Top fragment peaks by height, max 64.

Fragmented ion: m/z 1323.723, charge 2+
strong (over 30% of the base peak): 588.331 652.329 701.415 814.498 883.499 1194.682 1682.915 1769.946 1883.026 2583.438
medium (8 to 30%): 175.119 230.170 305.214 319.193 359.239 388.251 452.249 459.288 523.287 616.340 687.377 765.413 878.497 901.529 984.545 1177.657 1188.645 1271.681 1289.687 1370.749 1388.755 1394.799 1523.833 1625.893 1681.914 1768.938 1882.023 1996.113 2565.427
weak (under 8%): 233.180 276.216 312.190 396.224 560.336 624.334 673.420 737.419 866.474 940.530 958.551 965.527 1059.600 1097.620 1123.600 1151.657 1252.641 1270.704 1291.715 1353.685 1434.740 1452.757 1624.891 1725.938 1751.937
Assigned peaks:
- 1194.682: y11
- 588.331: b3-64
- 883.499: y8
- 701.415: b4-64
- 652.329: b3
- 814.498: b5-64
- 765.413: b4
- 452.249: b1
- 1768.938: y17
- 878.497: b5
- 175.119: y1
- 359.239: y3
- 984.545: y9
- 1394.799: y13
- 1681.914: y16
- 901.529: b6-64
- 1289.687: b10-64
- 305.214: tag ion
- 1388.755: b11-64
- 1882.023: y18
- 459.288: b2-64
- 687.377: y6
- 1177.657: y11-17
- 1188.645: b9-64
- 523.287: b2
- 1523.833: y14
- 616.340: y5
- 1059.600: b8-64
- 965.527: b6
- 737.419: a4
- 866.474: y8-17
- 958.551: b7-64
- 1291.715: precursor-64(2+)
- 624.334: a3
- 1252.641: b9
- 1452.757: b11
- 1434.740: b11-18
- 1353.685: b10
- 1624.891: y15
- 1097.620: y10
- 312.190: int PLT
- 396.224: int PVAQ
- 1123.600: b8
Match: (tmtpro)-M(ox)AEILSGTETVPLTPVAQEALR
Certainty: 99%
Mods: a TMTpro tag on the N-terminus and oxidation on M1; Molecular formula: C109[13C]7H197N27[15N]2O38S; Explained intensity: 66%; Cleavages seen: 18 of 21; Protein: Titin (Ttn, A2ASS6); Protein's organism: Mus musculus; Precursor neutral mass: 2645.431 Da

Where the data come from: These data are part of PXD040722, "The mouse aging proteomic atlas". The sample material stems from Mus musculus. The peptides come from proteins digested with trypsin. The mass spectrometer was Orbitrap Fusion Lumos.